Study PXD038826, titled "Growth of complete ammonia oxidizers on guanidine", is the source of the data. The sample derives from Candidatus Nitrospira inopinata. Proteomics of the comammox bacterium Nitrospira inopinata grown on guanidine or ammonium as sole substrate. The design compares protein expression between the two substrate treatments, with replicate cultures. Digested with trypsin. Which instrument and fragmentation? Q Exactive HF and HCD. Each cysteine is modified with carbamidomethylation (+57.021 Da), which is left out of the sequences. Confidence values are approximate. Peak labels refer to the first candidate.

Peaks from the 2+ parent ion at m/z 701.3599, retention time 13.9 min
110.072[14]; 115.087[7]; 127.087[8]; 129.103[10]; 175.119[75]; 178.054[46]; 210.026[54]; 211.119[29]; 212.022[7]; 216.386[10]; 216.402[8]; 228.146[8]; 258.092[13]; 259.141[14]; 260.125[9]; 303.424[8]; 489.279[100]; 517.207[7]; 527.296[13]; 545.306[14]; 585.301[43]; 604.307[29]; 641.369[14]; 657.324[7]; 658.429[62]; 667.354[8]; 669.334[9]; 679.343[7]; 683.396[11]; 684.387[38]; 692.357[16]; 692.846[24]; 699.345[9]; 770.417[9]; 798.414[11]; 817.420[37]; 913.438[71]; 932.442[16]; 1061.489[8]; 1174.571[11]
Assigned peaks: 175.119 (y1), 489.279 (y4), 604.307 (y5), 817.420 (y7), 932.442 (y8), 1061.489 (y9), 1174.571 (y10), 228.146 (b2), 585.301 (b5), 699.345 (b6), 798.414 (b7), 913.438 (b8), 259.141 (y2-NH3), 657.324 (y11-NH3^2), 211.119 (b2-NH3), 770.417 (a7), 692.357 (prec-H2O^2), 692.846 (prec-NH3^2)
Possible identities: {"ARIEDNVN[Deamidated]NVTR": 0.99}
PTMs: deamidation on N8 | Formula: C56H96N20O22 | Theoretical neutral mass: 1400.7008 Da | Precursor mass error: +3.2 ppm | Bonds covered: 8 of 11 | Protein: Bifunctional chorismate mutase/prephenate dehydratase (pheA, A0A0S4KV36) | Position in protein: 284-295 | Species: Candidatus Nitrospira